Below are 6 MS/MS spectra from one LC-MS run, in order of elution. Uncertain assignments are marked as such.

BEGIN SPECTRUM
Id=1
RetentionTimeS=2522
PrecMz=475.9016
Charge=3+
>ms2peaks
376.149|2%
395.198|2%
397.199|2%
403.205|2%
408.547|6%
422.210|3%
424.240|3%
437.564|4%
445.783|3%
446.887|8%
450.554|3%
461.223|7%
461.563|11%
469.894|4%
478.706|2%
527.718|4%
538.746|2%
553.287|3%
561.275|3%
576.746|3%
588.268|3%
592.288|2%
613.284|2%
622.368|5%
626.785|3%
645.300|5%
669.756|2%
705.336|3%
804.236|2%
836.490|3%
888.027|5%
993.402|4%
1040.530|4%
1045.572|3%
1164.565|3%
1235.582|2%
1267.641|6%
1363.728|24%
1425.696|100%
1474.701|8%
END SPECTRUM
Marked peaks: none
Matches: unknown
Observed mass: 1424.683 Da

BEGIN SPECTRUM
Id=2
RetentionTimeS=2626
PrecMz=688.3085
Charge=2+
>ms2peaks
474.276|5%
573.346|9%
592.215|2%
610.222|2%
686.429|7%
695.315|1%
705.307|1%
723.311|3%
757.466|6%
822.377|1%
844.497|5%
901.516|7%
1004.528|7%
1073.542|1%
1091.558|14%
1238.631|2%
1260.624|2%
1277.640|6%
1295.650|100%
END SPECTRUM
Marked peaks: none
Matches: none found
Observed mass: 1374.602 Da

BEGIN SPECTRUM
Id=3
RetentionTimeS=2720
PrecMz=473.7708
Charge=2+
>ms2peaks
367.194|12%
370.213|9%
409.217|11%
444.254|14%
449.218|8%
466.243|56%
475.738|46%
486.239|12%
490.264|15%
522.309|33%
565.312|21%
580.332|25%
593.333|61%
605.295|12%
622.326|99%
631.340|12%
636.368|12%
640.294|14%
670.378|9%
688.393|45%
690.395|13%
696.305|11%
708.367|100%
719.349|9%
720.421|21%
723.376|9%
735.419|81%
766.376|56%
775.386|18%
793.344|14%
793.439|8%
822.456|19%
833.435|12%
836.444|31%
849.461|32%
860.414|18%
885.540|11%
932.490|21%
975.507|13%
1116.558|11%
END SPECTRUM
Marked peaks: none
Matches: unassigned
Observed mass: 945.527 Da
Several fragments fit a peptide of similar m/z: VNLGVGAYR (2+), giving y3 at 409.217, y4 at 466.243, y5 at 565.312, y7 at 735.419, y8 at 849.461

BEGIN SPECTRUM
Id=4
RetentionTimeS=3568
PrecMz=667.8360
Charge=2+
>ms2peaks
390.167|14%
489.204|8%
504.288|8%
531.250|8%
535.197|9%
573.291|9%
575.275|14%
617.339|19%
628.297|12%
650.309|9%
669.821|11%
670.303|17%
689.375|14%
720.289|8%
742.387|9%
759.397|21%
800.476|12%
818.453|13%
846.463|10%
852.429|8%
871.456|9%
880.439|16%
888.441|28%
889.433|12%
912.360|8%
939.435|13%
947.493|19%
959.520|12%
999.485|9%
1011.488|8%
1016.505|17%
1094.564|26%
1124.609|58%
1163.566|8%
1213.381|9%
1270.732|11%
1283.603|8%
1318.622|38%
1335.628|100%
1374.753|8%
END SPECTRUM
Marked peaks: y9 at 889.433, b5 at 575.275, b8 at 888.441, b10 at 1016.505, y8-H2O at 742.387, b10-NH3 at 999.485
Matches:
#1 KLM[Oxidation]GEEALAGGDK - 0.45
Observed mass: 1333.657 Da

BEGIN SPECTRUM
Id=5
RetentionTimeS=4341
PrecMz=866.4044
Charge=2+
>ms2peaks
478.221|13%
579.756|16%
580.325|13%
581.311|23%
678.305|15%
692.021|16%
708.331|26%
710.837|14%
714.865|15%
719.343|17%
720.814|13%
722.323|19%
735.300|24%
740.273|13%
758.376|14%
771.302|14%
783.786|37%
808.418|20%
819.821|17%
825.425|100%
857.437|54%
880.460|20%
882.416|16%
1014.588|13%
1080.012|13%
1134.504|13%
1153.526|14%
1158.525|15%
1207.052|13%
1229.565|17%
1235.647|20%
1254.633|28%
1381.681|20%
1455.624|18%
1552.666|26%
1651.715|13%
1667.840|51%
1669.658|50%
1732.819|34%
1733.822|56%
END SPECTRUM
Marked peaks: y8 at 808.418, b5 at 478.221, b7 at 740.273, b11-H2O at 1134.504
Matches:
#1 STTTSDM[Oxidation]IAEVGAAFSK - 0.55
Observed mass: 1730.794 Da

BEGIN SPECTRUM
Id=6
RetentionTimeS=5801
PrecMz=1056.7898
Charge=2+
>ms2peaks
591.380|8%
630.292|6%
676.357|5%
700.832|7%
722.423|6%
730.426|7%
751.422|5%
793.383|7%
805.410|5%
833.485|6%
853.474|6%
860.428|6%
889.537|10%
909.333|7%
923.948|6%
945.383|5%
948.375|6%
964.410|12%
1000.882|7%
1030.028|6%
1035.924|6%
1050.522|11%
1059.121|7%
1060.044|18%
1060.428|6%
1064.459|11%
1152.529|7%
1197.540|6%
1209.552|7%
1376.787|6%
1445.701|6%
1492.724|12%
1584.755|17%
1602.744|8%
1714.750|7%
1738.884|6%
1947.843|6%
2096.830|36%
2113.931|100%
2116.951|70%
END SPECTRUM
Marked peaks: none
Matches: no peptide assigned
Observed mass: 2111.565 Da

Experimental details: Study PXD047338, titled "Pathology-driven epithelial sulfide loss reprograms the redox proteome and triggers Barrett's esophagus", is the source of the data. Sample from Homo sapiens. Sample details: material: esophageal biopsy. Digestion enzyme: trypsin. What were the spectra measured on? timsTOF Pro 2.